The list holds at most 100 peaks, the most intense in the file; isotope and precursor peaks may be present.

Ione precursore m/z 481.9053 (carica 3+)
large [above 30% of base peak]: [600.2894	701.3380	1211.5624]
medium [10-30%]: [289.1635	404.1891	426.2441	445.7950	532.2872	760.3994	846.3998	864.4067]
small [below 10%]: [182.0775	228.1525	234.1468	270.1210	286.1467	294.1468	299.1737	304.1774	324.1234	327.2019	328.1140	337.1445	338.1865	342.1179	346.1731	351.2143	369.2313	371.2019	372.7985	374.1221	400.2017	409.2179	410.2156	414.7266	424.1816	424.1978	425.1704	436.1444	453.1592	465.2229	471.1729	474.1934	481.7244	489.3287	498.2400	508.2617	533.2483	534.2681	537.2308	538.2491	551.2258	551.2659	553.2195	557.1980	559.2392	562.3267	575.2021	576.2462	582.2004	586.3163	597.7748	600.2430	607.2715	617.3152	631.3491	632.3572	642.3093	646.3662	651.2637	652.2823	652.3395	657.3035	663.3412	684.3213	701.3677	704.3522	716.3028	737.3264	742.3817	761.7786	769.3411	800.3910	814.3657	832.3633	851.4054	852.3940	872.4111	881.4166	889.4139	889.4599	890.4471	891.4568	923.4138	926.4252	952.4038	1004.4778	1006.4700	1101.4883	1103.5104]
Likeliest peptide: TIQPDEEVKDNR
Reliability: very high, 99%
Modified residues: none | Formula: C59H98N18O24 | Precursor mass error: -4.2 ppm | Intensity explained: 24% | Backbone bonds with an ion: 7 of 11 | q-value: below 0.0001 | Protein's organism: Schizosaccharomyces pombe | Observed mass: 1442.694 Da | Residues whose order the peaks leave open: T1-Q3, D5-E6, N11-R12
Peak identities:
- y2, 289.16
- y3, 404.19
- y4, 532.29
- y5, 631.35
- y6, 760.40
- y8, 1004.48
- y9++, 551.27
- b6, 684.32
- y6-H2O, 742.38
- y7-NH3, 872.41
- y10-H2O, 1211.56
- b5-NH3, 538.25
- int DEE, 374.12
- int PDEE, 471.17

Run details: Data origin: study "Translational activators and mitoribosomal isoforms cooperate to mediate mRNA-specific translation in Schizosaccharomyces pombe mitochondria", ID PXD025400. The sample was obtained from Schizosaccharomyces pombe 927. Recorded for this sample: material: mitochondria; extract: anti-cMyc immunoprecipitate. The proteins underwent trypsin digestion. Spectra were acquired on timsTOF Pro.